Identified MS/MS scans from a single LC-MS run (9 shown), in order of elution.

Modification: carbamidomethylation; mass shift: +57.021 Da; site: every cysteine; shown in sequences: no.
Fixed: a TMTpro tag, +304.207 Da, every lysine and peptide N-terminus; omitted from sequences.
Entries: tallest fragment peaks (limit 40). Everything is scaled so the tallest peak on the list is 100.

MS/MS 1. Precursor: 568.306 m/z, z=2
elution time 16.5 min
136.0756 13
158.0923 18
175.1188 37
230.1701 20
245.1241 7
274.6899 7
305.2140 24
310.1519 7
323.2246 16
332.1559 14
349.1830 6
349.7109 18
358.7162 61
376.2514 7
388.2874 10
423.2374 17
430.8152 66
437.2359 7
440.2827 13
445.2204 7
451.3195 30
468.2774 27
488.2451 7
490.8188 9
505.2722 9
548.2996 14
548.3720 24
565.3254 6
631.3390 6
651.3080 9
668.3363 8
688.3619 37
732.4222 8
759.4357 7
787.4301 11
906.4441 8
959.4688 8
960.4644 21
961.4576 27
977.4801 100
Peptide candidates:
#1 YYGVSSR (0.98)
Interpreted peaks:
175.1188,y(1)
349.1830,y(3)
505.2722,y(5)
668.3363,y(6)
468.2774,b(1)
631.3390,b(2)
688.3619,b(3)
787.4301,b(4)
158.0923,y(1)-NH3
245.1241,y(2)-NH3
332.1559,y(3)-NH3
488.2451,y(5)-NH3
651.3080,y(6)-NH3
440.2827,a(1)
759.4357,a(4)
136.0756,Y immonium
305.2140,whole tag

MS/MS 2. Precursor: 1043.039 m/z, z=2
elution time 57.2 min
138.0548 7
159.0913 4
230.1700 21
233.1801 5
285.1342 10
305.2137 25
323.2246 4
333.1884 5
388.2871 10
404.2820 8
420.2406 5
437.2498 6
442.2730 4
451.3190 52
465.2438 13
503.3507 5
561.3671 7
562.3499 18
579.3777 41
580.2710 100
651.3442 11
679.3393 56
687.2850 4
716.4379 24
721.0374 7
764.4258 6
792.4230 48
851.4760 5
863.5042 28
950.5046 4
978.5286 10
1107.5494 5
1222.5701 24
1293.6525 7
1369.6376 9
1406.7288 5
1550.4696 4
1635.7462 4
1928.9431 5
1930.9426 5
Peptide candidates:
#1 CDVLWEDFHQK (0.99)
Interpreted peaks:
451.3190,y(1)
579.3777,y(2)
716.4379,y(3)
863.5042,y(4)
978.5286,y(5)
1293.6525,y(7)
1406.7288,y(8)
465.2438,b(1)
580.2710,b(2)
679.3393,b(3)
792.4230,b(4)
1107.5494,b(6)
1222.5701,b(7)
1369.6376,b(8)
561.3671,y(2)-H2O
562.3499,y(2)-NH3
437.2498,a(1)
651.3442,a(3)
764.4258,a(4)
285.1342,internal FH
159.0913,W immonium
305.2137,whole tag

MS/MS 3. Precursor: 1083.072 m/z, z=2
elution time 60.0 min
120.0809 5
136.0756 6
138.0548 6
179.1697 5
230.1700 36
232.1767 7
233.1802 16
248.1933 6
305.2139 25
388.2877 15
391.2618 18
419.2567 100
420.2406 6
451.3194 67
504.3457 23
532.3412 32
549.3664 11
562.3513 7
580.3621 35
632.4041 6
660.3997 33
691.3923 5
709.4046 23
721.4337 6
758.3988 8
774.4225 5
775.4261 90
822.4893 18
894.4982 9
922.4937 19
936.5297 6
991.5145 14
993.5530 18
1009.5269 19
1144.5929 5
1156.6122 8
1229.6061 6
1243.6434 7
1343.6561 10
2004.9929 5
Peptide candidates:
#1 NLQDFSYGNLEEK (0.99)
Interpreted peaks:
451.3194,y(1)
580.3621,y(2)
709.4046,y(3)
822.4893,y(4)
936.5297,y(5)
993.5530,y(6)
1156.6122,y(7)
1243.6434,y(8)
419.2567,b(1)
532.3412,b(2)
660.3997,b(3)
775.4261,b(4)
922.4937,b(5)
1009.5269,b(6)
1229.6061,b(8)
1343.6561,b(9)
562.3513,y(2)-H2O
691.3923,y(3)-H2O
758.3988,b(4)-NH3
991.5145,b(6)-H2O
391.2618,a(1)
504.3457,a(2)
632.4041,a(3)
894.4982,a(5)
120.0809,F immonium
136.0756,Y immonium
305.2139,whole tag

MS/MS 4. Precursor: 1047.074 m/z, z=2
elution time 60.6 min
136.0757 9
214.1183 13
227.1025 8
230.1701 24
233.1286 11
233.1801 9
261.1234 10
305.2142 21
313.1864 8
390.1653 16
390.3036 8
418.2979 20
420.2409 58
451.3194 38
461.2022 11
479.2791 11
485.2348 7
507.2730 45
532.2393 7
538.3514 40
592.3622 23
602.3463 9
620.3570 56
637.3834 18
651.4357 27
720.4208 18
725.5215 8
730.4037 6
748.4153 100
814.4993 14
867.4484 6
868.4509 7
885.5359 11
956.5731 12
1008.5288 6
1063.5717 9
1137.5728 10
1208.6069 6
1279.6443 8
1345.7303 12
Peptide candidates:
#1 DSLQPYEAAYLSK (0.99)
Interpreted peaks:
451.3194,y(1)
538.3514,y(2)
651.4357,y(3)
814.4993,y(4)
885.5359,y(5)
956.5731,y(6)
1345.7303,y(9)
420.2409,b(1)
507.2730,b(2)
620.3570,b(3)
748.4153,b(4)
1008.5288,b(6)
1137.5728,b(7)
1208.6069,b(8)
1279.6443,b(9)
602.3463,b(3)-H2O
730.4037,b(4)-H2O
479.2791,a(2)
592.3622,a(3)
720.4208,a(4)
233.1286,internal PY-CO
261.1234,internal PY
390.1653,internal PYE
461.2022,internal PYEA
532.2393,internal PYEAA
136.0757,Y immonium
305.2142,whole tag

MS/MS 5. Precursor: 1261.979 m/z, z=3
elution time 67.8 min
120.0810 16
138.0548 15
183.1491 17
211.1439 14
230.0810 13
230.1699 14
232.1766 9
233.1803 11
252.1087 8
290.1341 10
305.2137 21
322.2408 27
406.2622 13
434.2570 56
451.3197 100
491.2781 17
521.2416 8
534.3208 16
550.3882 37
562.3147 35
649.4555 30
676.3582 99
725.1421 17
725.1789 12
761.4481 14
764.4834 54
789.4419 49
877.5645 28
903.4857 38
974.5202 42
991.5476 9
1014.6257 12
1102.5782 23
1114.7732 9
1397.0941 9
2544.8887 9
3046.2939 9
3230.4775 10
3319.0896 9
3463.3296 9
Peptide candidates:
#1 EGANINAQSQNGFTPLYM[Oxidation]AAQENHIDVVK (0.99)
Interpreted peaks:
451.3197,y(1)
550.3882,y(2)
649.4555,y(3)
764.4834,y(4)
877.5645,y(5)
1014.6257,y(6)
434.2570,b(1)
491.2781,b(2)
562.3147,b(3)
676.3582,b(4)
789.4419,b(5)
903.4857,b(6)
974.5202,b(7)
1102.5782,b(8)
406.2622,a(1)
534.3208,a(3)
761.4481,a(5)
183.1491,internal PL-CO
211.1439,internal PL
252.1087,internal NH
521.2416,internal PLYM[Oxidation]
120.0810,F immonium
305.2137,whole tag

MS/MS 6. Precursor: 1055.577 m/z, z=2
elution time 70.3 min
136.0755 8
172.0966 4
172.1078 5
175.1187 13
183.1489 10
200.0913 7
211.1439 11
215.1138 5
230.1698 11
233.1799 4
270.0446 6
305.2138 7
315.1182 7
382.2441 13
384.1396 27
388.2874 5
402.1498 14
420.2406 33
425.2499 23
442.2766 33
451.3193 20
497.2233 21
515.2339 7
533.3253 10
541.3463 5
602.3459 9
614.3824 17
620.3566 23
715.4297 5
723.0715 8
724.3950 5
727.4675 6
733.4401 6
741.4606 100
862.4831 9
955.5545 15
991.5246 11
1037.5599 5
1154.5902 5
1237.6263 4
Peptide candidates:
#1 DLSIEEYTQIYK (0.99)
Interpreted peaks:
451.3193,y(1)
614.3824,y(2)
727.4675,y(3)
420.2406,b(1)
533.3253,b(2)
620.3566,b(3)
733.4401,b(4)
862.4831,b(5)
991.5246,b(6)
1154.5902,b(7)
602.3459,b(3)-H2O
715.4297,b(4)-H2O
1237.6263,b(8)-H2O
136.0755,Y immonium
305.2138,whole tag

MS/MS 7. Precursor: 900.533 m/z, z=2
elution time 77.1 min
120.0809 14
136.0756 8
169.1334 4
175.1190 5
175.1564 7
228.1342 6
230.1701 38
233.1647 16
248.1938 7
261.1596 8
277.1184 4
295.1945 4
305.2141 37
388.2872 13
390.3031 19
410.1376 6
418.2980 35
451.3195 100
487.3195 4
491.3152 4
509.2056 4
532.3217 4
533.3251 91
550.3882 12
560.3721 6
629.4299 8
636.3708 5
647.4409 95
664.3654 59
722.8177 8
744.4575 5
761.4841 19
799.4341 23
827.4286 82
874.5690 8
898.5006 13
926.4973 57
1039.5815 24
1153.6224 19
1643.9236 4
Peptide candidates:
#1 LDMYVLNPVK (0.99)
Interpreted peaks:
451.3195,y(1)
550.3882,y(2)
647.4409,y(3)
761.4841,y(4)
874.5690,y(5)
487.3195,y(6)++
418.2980,b(1)
533.3251,b(2)
664.3654,b(3)
827.4286,b(4)
926.4973,b(5)
1039.5815,b(6)
1153.6224,b(7)
629.4299,y(3)-H2O
744.4575,y(4)-NH3
390.3031,a(1)
636.3708,a(3)
799.4341,a(4)
898.5006,a(5)
228.1342,internal LN
410.1376,internal DMY
509.2056,internal DMYV
136.0756,Y immonium
305.2141,whole tag

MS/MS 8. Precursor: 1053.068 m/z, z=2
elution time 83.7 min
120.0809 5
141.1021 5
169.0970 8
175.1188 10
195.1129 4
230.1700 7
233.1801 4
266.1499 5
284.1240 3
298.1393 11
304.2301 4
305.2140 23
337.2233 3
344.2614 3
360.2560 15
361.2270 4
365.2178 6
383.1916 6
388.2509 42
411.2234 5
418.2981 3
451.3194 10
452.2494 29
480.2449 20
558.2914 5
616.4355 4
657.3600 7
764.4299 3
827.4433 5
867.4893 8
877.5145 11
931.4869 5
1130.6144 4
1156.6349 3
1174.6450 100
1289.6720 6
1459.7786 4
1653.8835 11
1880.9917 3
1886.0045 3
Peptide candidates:
#1 M[Oxidation]PPAVDPAELFVLTER (0.90)
Interpreted peaks:
175.1188,y(1)
764.4299,y(6)
877.5145,y(7)
1174.6450,y(10)
1289.6720,y(11)
1459.7786,y(13)
1653.8835,y(15)
827.4433,y(15)++
452.2494,b(1)
931.4869,b(6)
1156.6349,y(10)-H2O
867.4893,b(6)-CH4SO
141.1021,internal PA-CO
169.0970,internal PA
195.1129,internal PP
266.1499,internal PPA
284.1240,internal DPA
298.1393,internal PAE
365.2178,internal PPAV
383.1916,internal PAVD
411.2234,internal PAEL
480.2449,internal PPAVD
558.2914,internal PAELF
657.3600,internal PAELFV
120.0809,F immonium
305.2140,whole tag

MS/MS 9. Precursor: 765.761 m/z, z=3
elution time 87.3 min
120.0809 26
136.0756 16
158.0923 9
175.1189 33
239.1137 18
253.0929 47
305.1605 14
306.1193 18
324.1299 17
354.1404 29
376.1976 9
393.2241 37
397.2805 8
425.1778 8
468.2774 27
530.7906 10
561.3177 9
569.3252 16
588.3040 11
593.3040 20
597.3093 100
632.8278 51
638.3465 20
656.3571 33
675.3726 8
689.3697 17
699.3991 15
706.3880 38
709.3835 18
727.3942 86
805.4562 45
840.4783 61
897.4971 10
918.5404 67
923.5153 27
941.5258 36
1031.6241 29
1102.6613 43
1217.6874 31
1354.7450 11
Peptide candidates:
#1 YTSALTHDAILVIAEAFR (0.99)
Interpreted peaks:
175.1189,y(1)
393.2241,y(3)
593.3040,y(5)
706.3880,y(6)
805.4562,y(7)
918.5404,y(8)
1031.6241,y(9)
1102.6613,y(10)
1217.6874,y(11)
1354.7450,y(12)
468.2774,b(1)
569.3252,b(2)
656.3571,b(3)
727.3942,b(4)
840.4783,b(5)
941.5258,b(6)
597.3093,b(8)++
632.8278,b(9)++
689.3697,b(10)++
158.0923,y(1)-NH3
305.1605,y(2)-NH3
376.1976,y(3)-NH3
638.3465,b(3)-H2O
709.3835,b(4)-H2O
923.5153,b(6)-H2O
530.7906,b(7)-H2O++
588.3040,b(8)-H2O++
699.3991,a(4)
239.1137,internal TH
253.0929,internal HD
324.1299,internal HDA
354.1404,internal THD
397.2805,internal AILV
425.1778,internal THDA
120.0809,F immonium
136.0756,Y immonium

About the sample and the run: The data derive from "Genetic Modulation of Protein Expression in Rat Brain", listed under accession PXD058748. This sample is of Rattus norvegicus origin. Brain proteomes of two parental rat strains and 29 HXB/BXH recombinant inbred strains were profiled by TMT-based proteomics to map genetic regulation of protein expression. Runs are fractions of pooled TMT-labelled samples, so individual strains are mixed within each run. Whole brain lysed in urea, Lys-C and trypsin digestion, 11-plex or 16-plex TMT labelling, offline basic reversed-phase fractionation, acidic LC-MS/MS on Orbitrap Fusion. Recorded for this sample: material: whole brain. Proteins were cut into peptides with trypsin. Mass spectrometer: Orbitrap Fusion. Fragmentation method: HCD.